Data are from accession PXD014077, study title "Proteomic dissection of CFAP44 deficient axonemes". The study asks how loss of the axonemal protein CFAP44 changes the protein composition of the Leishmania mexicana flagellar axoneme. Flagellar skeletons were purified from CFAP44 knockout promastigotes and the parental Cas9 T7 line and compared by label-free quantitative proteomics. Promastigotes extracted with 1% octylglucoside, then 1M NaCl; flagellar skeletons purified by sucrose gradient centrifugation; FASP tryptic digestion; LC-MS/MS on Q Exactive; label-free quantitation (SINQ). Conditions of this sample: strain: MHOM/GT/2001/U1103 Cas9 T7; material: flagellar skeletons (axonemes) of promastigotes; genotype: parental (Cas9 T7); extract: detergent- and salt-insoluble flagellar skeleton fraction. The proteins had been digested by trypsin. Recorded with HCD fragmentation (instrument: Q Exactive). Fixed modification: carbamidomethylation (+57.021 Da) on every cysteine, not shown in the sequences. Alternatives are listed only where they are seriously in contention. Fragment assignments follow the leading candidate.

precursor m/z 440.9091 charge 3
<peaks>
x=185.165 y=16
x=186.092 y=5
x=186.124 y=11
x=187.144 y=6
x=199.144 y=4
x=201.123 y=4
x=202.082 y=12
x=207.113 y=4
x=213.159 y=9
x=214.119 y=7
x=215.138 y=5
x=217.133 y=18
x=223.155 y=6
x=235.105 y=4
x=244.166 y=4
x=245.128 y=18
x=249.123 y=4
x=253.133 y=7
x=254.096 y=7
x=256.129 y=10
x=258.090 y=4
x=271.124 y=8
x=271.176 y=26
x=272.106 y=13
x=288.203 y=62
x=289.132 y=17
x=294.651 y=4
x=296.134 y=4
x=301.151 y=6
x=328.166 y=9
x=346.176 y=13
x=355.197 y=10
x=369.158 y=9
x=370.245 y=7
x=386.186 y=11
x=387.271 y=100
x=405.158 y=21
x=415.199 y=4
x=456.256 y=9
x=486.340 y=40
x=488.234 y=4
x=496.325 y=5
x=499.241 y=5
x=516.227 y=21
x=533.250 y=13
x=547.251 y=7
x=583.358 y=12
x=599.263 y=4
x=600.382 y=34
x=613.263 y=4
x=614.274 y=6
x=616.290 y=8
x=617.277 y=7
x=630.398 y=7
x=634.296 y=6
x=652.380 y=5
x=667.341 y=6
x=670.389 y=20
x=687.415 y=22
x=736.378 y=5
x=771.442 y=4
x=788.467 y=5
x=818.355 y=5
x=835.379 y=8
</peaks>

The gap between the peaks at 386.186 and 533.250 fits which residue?
The interval measures 147.064 and matches phenylalanine (F), residue mass 147.068.

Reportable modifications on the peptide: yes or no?
No, none to report.

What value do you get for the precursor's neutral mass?
Multiplying (m/z − 1.00728) by 3 gives a neutral mass of 1319.705 Da.

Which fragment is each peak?
185.165 = int. VI-CO, 186.124 = int. NV-CO, 199.144 = int. VV, 202.082 = int. SN, 213.159 = int. VI, 214.119 = int. NV, 217.133 = int. PF-CO, 245.128 = int. PF, 249.123 = int. FT, 258.090 = int. CP, 271.124 = b2-H2O, 271.176 = y2-NH3, 272.106 = b2-NH3, 288.203 = y2, 289.132 = b2, 301.151 = int. SNV, 328.166 = int. PFT-H2O, 346.176 = int. PFT, 369.158 = b3-NH3, 370.245 = y3-NH3, 386.186 = b3, 387.271 = y3, 405.158 = int. CPF, 486.340 = y4, 516.227 = b4-NH3, 533.250 = b4, 547.251 = int. PFTSN, 583.358 = y5-NH3, 600.382 = y5, 616.290 = b5-H2O, 617.277 = b5-NH3, 634.296 = b5, 670.389 = y6-NH3, 687.415 = y6, 771.442 = y7-NH3, 788.467 = y7, 818.355 = b7-NH3, 835.379 = b7

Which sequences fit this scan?
KCPFTSNVVIR, probability 0.99

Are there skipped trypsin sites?
Cleavage did not occur after K1; the total is 1.

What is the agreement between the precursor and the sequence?
The expected m/z is 440.9079, making the error +2.6 ppm.

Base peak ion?
Peak at m/z 387.271, assigned y3: the last 3 residues (VIR), charge 1+.

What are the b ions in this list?
b2, b3, b4, b5 and b7.